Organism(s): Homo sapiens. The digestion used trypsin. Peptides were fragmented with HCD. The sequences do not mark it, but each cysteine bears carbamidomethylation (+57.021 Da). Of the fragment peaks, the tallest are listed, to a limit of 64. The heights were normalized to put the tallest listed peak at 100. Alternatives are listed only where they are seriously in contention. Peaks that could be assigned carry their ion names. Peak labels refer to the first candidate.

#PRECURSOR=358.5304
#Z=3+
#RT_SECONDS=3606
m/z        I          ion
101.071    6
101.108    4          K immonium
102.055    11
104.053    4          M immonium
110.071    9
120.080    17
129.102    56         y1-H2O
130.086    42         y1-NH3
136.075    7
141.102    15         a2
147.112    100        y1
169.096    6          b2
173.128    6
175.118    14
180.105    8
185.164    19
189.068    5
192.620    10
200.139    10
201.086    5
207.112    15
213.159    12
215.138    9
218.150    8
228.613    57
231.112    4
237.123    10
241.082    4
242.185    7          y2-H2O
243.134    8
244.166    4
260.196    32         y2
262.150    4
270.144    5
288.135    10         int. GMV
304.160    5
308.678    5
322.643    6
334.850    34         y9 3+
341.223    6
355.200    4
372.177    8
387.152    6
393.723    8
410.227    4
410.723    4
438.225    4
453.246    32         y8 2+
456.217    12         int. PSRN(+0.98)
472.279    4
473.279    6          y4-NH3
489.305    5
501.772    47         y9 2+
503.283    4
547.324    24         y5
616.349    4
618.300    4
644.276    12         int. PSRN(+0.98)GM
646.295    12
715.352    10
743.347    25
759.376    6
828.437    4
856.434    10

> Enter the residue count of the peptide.
Peptide length = 10 residues.

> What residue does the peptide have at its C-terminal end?
K, lysine.

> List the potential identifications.
1. APSRN(+0.98)GMVLK, firm